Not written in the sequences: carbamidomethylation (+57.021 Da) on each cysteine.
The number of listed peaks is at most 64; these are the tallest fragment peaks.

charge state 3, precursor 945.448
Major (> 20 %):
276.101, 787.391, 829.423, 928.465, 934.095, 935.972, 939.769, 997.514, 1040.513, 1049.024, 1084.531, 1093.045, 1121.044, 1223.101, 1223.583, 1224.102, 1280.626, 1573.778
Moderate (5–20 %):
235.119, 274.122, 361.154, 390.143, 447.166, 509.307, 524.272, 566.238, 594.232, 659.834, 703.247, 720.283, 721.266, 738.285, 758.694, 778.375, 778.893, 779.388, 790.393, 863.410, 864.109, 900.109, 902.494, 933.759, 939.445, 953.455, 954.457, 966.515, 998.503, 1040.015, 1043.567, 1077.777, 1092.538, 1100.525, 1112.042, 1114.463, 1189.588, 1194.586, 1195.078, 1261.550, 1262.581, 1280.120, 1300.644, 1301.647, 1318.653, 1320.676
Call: M[Oxidation]QNGFGSPEPSLPGTPHSPAPPSGGTWK
How sure: 90%
Formula: C125H184N34O40S
Share of listed intensity explained: 76%
Cleavages seen: 13 of 27
Species: Homo sapiens
Order not fixed by the main ion series: M1-Q2, P8-E9, P10-L12, P13-T15, P16-H17, P19-A20, S23-K28
Identified fragments: 829.42 (y8), 997.51 (y10), 1084.53 (y11), 1318.65 (y13), 659.83 (y13^2+), 1573.78 (y16), 787.39 (y16^2+), 935.97 (y19^2+), 1049.02 (y21^2+), 1092.54 (y22^2+), 1121.04 (y23^2+), 1194.59 (y24^2+), 1223.10 (y25^2+), 1280.12 (y26^2+), 276.10 (b2), 390.14 (b3), 447.17 (b4), 594.23 (b5), 738.29 (b7), 1261.55 (b12), 1100.53 (b22^2+), 1300.64 (y13-H2O), 1301.65 (y13-NH3), 778.38 (y16-H2O^2+), 778.89 (y16-NH3^2+), 1040.02 (y21-H2O^2+), 1040.51 (y21-NH3^2+), 1112.04 (y23-H2O^2+), 720.28 (b7-H2O), 721.27 (b7-NH3), 566.24 (a5), 939.45 (parent-H2O^3+), 939.77 (parent-NH3^3+), 235.12 (internal PH), 524.27 (internal PEPSL), 1093.05 (y22^2+ M+1), 1195.08 (y24^2+ M+1), 1280.63 (y26^2+ M+1)

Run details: The sample analysed here came from Homo sapiens. Conditions of this sample: strain: U2OS; treatment: hydroxyurea; time: 24 h; extract: His10-SUMO-2 conjugate purification (denaturing). The peptides come from proteins digested with trypsin. Fragmentation was done with HCD.